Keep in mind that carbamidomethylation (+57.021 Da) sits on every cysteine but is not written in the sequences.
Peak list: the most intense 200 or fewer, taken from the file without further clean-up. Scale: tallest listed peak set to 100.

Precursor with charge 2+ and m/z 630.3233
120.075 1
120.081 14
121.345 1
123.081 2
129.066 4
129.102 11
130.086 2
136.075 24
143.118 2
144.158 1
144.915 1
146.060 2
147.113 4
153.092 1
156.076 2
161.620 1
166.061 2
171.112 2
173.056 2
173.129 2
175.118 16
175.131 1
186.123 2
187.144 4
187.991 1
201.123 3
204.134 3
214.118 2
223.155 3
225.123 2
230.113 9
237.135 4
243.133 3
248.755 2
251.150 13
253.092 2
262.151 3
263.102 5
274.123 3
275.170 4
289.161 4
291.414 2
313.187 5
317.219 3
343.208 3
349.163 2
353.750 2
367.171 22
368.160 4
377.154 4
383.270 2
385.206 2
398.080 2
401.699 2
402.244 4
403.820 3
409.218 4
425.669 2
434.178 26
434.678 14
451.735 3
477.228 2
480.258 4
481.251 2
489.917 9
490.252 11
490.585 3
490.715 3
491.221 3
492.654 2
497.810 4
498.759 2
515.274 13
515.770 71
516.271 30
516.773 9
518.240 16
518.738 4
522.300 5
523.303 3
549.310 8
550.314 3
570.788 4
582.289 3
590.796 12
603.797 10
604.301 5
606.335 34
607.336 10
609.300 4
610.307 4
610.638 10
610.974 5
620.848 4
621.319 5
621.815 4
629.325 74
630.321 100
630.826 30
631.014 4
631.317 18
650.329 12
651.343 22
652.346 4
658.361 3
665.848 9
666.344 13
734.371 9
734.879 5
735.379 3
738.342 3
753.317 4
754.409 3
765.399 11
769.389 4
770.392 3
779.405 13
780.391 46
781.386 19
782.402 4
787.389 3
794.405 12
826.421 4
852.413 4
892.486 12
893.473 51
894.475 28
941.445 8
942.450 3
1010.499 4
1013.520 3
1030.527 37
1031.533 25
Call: TQHLQ[Deamidated]ELFSR (0.99)
Modified residues: deamidation on Q5; Formula: C55H86N16O18; Precursor error: +1.1 ppm
Fragment ions:
120.081,imm. F
175.118,y1
223.155,int(HL-CO)
230.113,b2
243.133,int(LQ[Deamidated])
251.150,int(HL)
262.151,y2
349.163,b3-H2O
367.171,b3
409.218,y3
480.258,b4
515.770,y8^2+
516.271,y8^2+ isotope
516.773,y8^2+ 2nd isotope
522.300,y4
523.303,y4 isotope
570.788,y9-H2O^2+
609.300,b5
621.319,precursor-H2O^2+
630.321,precursor^2+
630.826,precursor^2+ isotope
651.343,y5
652.346,y5 isotope
738.342,b6
780.391,y6
893.473,y7
894.475,y7 isotope
1013.520,y8-NH3
1030.527,y8
1031.533,y8 isotope

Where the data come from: The sample was taken from Homo sapiens. The sample: run type: fraction series; strain: HEK293; material: cells; fraction: 14. Cleavage enzyme: trypsin. The experiment used HCD for fragmentation.